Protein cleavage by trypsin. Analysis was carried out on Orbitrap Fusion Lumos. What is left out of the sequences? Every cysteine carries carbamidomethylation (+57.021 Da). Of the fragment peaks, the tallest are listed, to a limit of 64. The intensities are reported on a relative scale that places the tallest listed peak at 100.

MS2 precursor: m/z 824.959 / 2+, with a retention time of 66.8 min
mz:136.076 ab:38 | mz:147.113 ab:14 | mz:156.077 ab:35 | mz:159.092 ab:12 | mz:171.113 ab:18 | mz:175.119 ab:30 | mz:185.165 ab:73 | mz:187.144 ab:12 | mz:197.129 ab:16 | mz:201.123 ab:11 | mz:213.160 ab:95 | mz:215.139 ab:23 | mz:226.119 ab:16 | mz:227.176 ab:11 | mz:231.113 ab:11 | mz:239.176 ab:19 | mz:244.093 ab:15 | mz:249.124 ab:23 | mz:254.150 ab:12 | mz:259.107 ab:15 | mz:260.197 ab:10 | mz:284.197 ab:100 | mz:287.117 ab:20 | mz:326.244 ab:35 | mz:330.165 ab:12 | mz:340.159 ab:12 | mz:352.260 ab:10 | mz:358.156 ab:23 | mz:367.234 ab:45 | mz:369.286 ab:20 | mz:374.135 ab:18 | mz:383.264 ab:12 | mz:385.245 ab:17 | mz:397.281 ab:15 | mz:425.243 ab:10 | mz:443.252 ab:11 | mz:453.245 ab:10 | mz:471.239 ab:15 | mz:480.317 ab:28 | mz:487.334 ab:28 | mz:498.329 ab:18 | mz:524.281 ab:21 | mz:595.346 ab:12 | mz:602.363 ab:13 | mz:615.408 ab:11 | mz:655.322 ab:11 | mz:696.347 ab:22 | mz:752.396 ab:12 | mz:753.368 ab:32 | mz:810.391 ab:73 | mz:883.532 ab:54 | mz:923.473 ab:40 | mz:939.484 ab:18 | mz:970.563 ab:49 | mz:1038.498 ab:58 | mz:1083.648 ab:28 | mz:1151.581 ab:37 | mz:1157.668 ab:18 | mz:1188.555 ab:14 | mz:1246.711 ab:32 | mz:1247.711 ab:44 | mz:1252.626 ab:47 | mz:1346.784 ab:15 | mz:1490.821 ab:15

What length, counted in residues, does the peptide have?
Number of residues: 16.

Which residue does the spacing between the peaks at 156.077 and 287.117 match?
The peaks are 131.040 apart, matching methionine (M) with residue mass 131.040.

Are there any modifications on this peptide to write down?
No, none to report.

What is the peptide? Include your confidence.
- LGLLTLDLGGPQLAMH (prob. 99%)

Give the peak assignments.
y1 156.08 | y2 287.12 | y3 358.16 | y4 471.24 | y6 696.35 | y7 753.37 | y8 810.39 | y9 923.47 | y10 1038.50 | y11 1151.58 | y12 1252.63 | b2 171.11 | b3 284.20 | b4 397.28 | b5 498.33 | b5-H2O 480.32 | a4 369.29 | TLD internal 330.17 | GGPQ internal 340.16 | GLLT internal 385.25 | LTLD internal 443.25

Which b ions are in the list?
b2, b3, b4 and b5.

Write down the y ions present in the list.
y1, y2, y3, y4, y6, y7, y8, y9, y10, y11 and y12.

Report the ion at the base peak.
The peak at m/z 284.197 is b3: the first 3 residues (LGL), charge 1+.

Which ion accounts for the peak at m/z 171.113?
Identity of m/z 171.113: b2 - the first 2 residues (LG), charge 1+.